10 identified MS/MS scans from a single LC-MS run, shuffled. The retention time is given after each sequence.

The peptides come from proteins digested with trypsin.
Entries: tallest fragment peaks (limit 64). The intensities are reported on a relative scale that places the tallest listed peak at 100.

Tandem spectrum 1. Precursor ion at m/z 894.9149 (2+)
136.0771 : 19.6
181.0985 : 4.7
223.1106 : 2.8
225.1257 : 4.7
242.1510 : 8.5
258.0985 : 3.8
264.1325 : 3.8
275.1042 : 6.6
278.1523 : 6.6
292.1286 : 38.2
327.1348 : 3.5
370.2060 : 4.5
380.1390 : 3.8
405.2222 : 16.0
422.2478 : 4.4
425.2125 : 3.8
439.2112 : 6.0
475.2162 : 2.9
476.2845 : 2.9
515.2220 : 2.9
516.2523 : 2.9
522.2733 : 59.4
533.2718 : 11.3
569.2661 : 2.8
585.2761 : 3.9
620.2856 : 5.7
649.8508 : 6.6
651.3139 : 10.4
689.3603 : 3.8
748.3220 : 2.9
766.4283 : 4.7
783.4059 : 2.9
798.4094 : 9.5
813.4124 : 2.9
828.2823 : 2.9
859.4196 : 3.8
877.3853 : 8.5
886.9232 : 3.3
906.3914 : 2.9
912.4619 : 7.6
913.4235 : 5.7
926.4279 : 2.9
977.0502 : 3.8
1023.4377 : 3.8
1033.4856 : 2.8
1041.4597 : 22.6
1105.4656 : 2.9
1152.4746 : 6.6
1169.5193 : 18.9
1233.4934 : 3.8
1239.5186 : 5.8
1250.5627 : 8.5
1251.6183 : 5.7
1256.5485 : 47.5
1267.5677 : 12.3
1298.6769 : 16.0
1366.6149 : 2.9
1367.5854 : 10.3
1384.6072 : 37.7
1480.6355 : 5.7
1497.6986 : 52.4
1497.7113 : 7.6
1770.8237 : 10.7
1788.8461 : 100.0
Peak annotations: 278.1523 y2 +MK, 425.2125 y3 +F, 522.2733 y4 +P, 651.3139 y5 +E, 798.4094 y6 +F, 912.4619 y7 +N, 1041.4597 y8 +E, 1169.5193 y9 +Q, 585.2761 y9^2+, 1256.5485 y10 +S, 1384.6072 y11 +Q, 1497.6986 y12 +L, 813.4124 y13^2+ +Q, 292.1286 b2 +YQ, 405.2222 b3 +L, 533.2718 b4 +Q, 620.2856 b5 +S, 877.3853 b7 +QE, 1267.5677 b10 +NFE, 1023.4377 y8-H2O, 1152.4746 y9-NH3, 1239.5186 y10-NH3, 1366.6149 y11-H2O, 1367.5854 y11-NH3, 1480.6355 y12-NH3, 275.1042 b2-NH3, 516.2523 b4-NH3, 859.4196 b7-H2O, 1250.5627 b10-NH3, 264.1325 a2, 242.1510 QL internal, 370.2060 QLQ internal, 136.0771 imm. Y
First choice: YQLQSQENFEPFMK
Estimated confidence: very high
Elution time: 49.7 minutes

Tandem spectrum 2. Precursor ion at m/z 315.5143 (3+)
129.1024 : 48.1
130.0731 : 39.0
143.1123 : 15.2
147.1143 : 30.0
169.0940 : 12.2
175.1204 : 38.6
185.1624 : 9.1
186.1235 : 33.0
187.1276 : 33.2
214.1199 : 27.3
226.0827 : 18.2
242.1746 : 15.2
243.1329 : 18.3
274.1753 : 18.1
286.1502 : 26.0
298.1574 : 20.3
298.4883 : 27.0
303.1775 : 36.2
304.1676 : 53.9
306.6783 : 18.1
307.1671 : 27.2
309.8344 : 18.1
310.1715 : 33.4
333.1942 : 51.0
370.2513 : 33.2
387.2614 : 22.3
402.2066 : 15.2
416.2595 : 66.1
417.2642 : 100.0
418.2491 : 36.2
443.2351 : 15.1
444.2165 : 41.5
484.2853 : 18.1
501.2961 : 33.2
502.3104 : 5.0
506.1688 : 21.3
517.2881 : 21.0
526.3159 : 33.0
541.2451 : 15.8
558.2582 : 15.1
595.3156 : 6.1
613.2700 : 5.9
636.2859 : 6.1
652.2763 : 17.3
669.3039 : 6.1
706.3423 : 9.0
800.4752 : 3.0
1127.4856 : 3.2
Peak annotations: 147.1143 y1 +K, 333.1942 y2 +W, 370.2513 b3 +KIQ, 484.2853 b4 +N, 306.6783 b5^2+ +Q, 129.1024 y1-H2O, 444.2165 y3-NH3, 558.2582 y4-NH3, 595.3156 b5-NH3, 298.1574 b5-NH3^2+, 309.8344 precursor-NH3^3+
First choice: KIQNQWK
Estimated confidence: very high
Elution time: 13.0 minutes

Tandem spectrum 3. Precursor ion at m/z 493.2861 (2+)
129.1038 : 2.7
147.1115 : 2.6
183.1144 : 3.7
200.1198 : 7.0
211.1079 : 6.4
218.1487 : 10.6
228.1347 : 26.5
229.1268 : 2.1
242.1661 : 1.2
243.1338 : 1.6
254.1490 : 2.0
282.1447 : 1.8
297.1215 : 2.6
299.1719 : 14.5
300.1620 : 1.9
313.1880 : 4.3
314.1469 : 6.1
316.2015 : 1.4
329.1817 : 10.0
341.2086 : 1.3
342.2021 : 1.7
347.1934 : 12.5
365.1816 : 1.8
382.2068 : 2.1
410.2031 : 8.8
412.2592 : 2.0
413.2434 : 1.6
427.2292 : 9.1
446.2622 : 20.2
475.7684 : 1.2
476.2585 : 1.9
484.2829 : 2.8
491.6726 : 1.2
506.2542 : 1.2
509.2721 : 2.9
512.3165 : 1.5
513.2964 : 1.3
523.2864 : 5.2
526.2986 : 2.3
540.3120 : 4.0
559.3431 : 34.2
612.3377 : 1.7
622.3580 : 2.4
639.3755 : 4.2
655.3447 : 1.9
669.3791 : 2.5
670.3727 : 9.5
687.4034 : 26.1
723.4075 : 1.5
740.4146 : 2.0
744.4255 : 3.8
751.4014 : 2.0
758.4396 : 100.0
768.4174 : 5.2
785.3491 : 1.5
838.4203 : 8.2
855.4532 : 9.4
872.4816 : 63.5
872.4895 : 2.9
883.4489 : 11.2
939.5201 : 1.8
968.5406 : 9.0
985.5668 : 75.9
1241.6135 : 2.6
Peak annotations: 147.1115 y1 +K, 218.1487 y2 +A, 347.1934 y3 +E, 446.2622 y4 +V, 559.3431 y5 +L, 687.4034 y6 +Q, 758.4396 y7 +A, 872.4816 y8 +N, 228.1347 b2 +IN, 299.1719 b3 +A, 427.2292 b4 +Q, 540.3120 b5 +L, 639.3755 b6 +V, 768.4174 b7 +E, 129.1038 y1-H2O, 329.1817 y3-H2O, 669.3791 y6-H2O, 670.3727 y6-NH3, 740.4146 y7-H2O, 855.4532 y8-NH3, 211.1079 b2-NH3, 282.1447 b3-NH3, 410.2031 b4-NH3, 523.2864 b5-NH3, 622.3580 b6-NH3, 751.4014 b7-NH3, 512.3165 a5, 484.2829 precursor-H2O^2+, 985.5668 precursor, 313.1880 AQL internal, 314.1469 NAQ internal, 342.2021 LVE internal, 412.2592 AQLV internal, 413.2434 LVEA internal
First choice: INAQLVEAK
Estimated confidence: very high
Elution time: 24.9 minutes

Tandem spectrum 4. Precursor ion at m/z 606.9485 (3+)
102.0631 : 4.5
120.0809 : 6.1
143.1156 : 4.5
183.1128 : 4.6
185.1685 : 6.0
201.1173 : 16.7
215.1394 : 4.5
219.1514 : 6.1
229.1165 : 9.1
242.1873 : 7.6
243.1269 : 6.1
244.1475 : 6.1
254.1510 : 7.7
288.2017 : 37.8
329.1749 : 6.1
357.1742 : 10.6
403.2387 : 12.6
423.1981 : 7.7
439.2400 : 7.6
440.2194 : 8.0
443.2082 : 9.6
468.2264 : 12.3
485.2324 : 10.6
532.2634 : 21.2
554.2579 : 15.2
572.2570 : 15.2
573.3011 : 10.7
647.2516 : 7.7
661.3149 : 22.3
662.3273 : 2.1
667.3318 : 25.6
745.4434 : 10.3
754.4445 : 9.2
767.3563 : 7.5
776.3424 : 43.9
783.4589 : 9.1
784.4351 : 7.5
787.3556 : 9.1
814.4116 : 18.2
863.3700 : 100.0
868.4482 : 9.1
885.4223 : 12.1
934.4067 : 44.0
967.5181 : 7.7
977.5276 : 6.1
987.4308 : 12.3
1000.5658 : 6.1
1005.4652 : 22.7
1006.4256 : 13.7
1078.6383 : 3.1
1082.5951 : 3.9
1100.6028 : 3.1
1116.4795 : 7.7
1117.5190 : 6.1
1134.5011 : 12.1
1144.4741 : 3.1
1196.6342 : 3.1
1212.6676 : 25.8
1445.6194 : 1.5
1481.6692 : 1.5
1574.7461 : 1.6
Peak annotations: 288.2017 y2 +LR, 403.2387 y3 +D, 532.2634 y4 +E, 661.3149 y5 +E, 776.3424 y6 +D, 863.3700 y7 +S, 934.4067 y8 +A, 1005.4652 y9 +A, 1134.5011 y10 +E, 229.1165 b2 +DL, 357.1742 b3 +Q, 485.2324 b4 +Q, 572.2570 b5 +S, 814.4116 b7 +IE, 885.4223 b8 +A, 987.4308 y9-H2O, 1116.4795 y10-H2O, 1445.6194 y13-NH3, 787.3556 y14-NH3^2+, 554.2579 b5-H2O, 667.3318 b6-H2O, 201.1173 a2, 329.1749 a3, 662.3273 y5 M+1
First choice: DLQQSIEAASDEEDLR
Estimated confidence: very high
Elution time: 50.3 minutes

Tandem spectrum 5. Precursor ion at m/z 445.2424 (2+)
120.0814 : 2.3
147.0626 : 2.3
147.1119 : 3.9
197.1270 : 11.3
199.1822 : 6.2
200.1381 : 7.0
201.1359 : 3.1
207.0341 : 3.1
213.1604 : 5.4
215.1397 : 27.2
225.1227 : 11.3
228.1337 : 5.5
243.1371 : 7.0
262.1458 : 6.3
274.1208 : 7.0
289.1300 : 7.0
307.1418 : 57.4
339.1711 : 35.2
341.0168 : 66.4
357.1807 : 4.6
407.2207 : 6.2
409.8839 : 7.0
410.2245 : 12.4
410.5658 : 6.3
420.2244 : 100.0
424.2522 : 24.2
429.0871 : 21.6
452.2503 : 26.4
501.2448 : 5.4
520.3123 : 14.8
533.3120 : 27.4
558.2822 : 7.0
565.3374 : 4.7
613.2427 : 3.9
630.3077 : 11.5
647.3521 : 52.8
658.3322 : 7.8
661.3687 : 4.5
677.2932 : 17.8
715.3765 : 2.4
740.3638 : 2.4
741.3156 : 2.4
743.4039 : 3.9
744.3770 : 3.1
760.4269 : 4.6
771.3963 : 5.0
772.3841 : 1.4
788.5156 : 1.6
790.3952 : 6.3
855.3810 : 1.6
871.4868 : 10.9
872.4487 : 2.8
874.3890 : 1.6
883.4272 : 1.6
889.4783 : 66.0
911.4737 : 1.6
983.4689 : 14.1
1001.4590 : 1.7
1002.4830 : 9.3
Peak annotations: 147.1119 y1 +K, 307.1418 y2 +C(+57.02), 420.2244 y3 +I, 533.3120 y4 +I, 647.3521 y5 +N, 760.4269 y6 +L, 243.1371 b2 +EL, 357.1807 b3 +N, 289.1300 y2-H2O, 630.3077 y5-NH3, 225.1227 b2-H2O, 339.1711 b3-H2O, 452.2503 b4-H2O, 565.3374 b5-H2O, 215.1397 a2, 889.4783 precursor, 200.1381 LN-CO internal, 228.1337 LN internal, 274.1208 IC(+57.02) internal, 501.2448 NIIC(+57.02) internal
First choice: ELNIIC(+57.02)K
Estimated confidence: very high
Elution time: 29.6 minutes

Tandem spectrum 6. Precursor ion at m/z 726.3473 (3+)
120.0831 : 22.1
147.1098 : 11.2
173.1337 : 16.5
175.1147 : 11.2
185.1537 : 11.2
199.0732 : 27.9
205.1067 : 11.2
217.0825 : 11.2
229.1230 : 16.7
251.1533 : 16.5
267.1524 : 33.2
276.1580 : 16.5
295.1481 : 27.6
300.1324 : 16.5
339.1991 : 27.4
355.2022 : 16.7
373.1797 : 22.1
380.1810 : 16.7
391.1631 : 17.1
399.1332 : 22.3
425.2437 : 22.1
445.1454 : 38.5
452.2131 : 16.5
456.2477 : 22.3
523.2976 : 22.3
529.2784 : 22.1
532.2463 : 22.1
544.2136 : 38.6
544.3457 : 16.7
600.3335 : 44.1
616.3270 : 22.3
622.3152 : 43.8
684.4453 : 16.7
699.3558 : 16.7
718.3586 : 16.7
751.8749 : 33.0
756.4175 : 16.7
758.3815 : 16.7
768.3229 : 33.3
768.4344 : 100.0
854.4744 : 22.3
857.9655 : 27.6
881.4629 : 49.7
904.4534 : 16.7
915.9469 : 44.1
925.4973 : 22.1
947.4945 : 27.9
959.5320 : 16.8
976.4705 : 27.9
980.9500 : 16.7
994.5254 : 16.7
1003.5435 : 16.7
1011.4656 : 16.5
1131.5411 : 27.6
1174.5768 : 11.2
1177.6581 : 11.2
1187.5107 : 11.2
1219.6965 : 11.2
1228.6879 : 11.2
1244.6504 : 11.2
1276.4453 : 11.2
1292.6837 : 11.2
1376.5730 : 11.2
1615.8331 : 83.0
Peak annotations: 147.1098 y1 +K, 276.1580 y2 +E, 768.3229 y6, 994.5254 y8 +IL, 1131.5411 y9 +H, 1244.6504 y10 +L, 751.8749 y12^2+ +EE, 1615.8331 y13 +L, 857.9655 y14^2+ +V, 980.9500 y16^2+ +MD, 217.0825 b2 +ES, 373.1797 y3-H2O, 976.4705 y8-H2O, 199.0732 b2-H2O, 445.1454 b4-H2O, 544.2136 b5-H2O
First choice: ESMDVLEELHILVDYDEK
Estimated confidence: very high
Elution time: 70.6 minutes

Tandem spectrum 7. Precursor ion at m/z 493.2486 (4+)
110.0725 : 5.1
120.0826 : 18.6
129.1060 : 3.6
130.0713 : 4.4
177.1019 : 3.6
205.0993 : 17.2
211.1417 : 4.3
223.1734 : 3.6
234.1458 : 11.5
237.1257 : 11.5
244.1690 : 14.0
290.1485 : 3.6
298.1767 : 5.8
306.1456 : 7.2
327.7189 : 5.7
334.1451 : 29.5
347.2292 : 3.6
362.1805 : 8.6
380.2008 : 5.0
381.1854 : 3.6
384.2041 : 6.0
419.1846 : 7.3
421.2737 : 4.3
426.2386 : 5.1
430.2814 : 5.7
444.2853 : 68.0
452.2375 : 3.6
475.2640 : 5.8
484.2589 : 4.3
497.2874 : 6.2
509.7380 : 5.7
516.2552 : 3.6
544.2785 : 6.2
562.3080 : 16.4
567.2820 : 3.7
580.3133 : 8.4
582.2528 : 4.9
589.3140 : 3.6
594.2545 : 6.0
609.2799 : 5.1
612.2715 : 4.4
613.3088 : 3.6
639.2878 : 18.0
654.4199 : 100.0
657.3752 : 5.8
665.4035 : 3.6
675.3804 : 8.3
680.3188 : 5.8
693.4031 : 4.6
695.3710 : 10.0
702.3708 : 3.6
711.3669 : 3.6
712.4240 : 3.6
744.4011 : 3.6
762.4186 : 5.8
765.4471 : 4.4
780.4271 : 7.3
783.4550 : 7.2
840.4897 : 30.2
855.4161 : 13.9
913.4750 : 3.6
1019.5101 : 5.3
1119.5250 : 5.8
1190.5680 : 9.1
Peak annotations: 244.1690 y2 +PK, 430.2814 y4 +SV, 695.3710 y7 +GAH, 855.4161 y8 +C(+57.02), 509.7380 y9^2+ +Y, 1119.5250 y10 +T, 1190.5680 y11 +A, 639.2878 y12^2+ +S, 380.2008 b3 +ELH, 580.3133 b5 +LS, 693.4031 b6 +L, 780.4271 b7 +S, 426.2386 b8^2+ +A, 129.1060 y1-H2O, 362.1805 b3-H2O, 475.2640 b4-H2O, 562.3080 b5-H2O, 675.3804 b6-H2O, 762.4186 b7-H2O, 665.4035 a6, 110.0725 imm. H
First choice: ELHLSLSATYC(+57.02)GAHSVPK
Estimated confidence: very high
Elution time: 35.8 minutes

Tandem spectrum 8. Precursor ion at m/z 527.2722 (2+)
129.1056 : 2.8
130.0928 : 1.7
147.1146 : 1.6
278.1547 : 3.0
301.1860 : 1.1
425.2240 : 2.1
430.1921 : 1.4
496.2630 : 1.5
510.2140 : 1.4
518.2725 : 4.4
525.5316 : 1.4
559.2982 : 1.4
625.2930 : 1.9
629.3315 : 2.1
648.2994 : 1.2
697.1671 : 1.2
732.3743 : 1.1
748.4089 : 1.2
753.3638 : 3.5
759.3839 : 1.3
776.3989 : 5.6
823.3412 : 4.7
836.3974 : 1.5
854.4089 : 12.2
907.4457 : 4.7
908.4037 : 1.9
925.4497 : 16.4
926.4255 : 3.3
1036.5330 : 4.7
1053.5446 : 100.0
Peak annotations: 147.1146 y1 +K, 278.1547 y2 +M, 425.2240 y3 +F, 496.2630 y4 +A, 625.2930 y5 +E, 753.3638 y6 +Q, 854.4089 y7 +T, 925.4497 y8 +A, 301.1860 b3 +KAT, 629.3315 b6 +QEA, 776.3989 b7 +F, 907.4457 b8 +M, 129.1056 y1-H2O, 836.3974 y7-H2O, 908.4037 y8-NH3, 759.3839 b7-NH3, 748.4089 a7, 518.2725 precursor-H2O^2+, 1053.5446 precursor, 430.1921 ATQE internal
First choice: KATQEAFMK
Estimated confidence: very high
Elution time: 14.5 minutes

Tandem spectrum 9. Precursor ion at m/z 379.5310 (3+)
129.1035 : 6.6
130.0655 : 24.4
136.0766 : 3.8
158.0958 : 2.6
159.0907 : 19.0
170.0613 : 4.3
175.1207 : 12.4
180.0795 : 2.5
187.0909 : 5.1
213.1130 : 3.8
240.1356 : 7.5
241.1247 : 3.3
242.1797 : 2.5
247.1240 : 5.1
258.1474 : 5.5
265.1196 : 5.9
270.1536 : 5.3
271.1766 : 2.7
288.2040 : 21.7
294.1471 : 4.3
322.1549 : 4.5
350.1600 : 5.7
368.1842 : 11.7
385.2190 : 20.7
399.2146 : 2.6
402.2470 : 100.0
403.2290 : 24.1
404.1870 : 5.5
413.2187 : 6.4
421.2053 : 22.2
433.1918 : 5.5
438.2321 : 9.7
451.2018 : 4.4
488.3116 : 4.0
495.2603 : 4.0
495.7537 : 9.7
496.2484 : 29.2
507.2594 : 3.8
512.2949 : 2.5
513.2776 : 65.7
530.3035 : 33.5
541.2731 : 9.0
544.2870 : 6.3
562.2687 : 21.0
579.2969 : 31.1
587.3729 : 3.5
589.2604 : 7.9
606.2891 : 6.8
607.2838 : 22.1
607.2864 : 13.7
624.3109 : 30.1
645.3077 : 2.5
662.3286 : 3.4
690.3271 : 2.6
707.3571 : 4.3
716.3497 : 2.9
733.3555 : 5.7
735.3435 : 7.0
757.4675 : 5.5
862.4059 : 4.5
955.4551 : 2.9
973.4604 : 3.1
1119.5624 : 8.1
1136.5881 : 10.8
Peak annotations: 175.1207 y1 +R, 288.2040 y2 +L, 402.2470 y3 +N, 530.3035 y4 +Q, 258.1474 b2 +KE, 421.2053 b3 +Y, 607.2864 b4 +W, 735.3435 b5 +Q, 368.1842 b5^2+, 158.0958 y1-NH3, 271.1766 y2-NH3, 385.2190 y3-NH3, 512.2949 y4-H2O, 513.2776 y4-NH3, 862.4059 y6-NH3, 495.7537 y7-H2O^2+, 496.2484 y7-NH3^2+, 240.1356 b2-H2O, 241.1247 b2-NH3, 404.1870 b3-NH3, 589.2604 b4-H2O, 579.2969 a4, 707.3571 a5, 1136.5881 precursor, 136.0766 imm. Y, 159.0907 imm. W
First choice: KEYWQNLR
Estimated confidence: very high
Elution time: 26.7 minutes

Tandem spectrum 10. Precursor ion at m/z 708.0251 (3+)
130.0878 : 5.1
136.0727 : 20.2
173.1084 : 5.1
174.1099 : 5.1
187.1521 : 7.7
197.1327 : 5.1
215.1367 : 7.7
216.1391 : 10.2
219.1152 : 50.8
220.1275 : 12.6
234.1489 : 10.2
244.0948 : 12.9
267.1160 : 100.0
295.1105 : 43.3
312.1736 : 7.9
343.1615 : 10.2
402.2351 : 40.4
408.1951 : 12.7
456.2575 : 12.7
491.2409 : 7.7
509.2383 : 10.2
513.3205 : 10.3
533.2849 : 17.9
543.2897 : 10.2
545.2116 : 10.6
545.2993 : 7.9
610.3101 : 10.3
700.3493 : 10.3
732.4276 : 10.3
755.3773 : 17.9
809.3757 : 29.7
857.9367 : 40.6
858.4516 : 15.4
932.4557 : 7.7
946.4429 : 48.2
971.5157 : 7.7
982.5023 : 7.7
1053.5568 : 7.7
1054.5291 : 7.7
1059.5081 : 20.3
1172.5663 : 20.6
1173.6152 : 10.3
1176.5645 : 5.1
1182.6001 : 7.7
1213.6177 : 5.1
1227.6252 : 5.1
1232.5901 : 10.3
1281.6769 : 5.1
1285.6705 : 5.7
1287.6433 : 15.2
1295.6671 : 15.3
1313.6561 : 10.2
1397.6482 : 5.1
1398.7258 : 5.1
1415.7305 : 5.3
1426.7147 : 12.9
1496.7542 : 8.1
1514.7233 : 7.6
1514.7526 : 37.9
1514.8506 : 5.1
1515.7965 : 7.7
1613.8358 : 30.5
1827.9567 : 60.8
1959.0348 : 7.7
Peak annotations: 234.1489 y2 +SK, 402.2351 y4 +PA, 533.2849 y5 +M, 809.3757 y7 +FE, 946.4429 y8 +H, 1059.5081 y9 +L, 1287.6433 y11 +DI, 1415.7305 y12 +Q, 1514.7526 y13 +V, 1613.8358 y14 +V, 857.9367 y15^2+ +T, 1827.9567 y16 +L, 1959.0348 y17 +M, 295.1105 b2 +YM, 408.1951 b3 +L, 509.2383 b4 +T, 1313.6561 b11, 130.0878 y1-NH3, 216.1391 y2-H2O, 1397.6482 y12-H2O, 1398.7258 y12-NH3, 1496.7542 y13-H2O, 971.5157 y17-NH3^2+, 491.2409 b4-H2O, 932.4557 b8-H2O, 1295.6671 b11-H2O, 136.0727 a1, 267.1160 a2, 215.1367 LT internal, 244.0948 QD internal, 343.1615 VQD internal, 545.2116 HFEM internal, 858.4516 y15^2+ M+1
First choice: YMLTVVQDILHFEMPASK
Estimated confidence: very high
Elution time: 70.8 minutes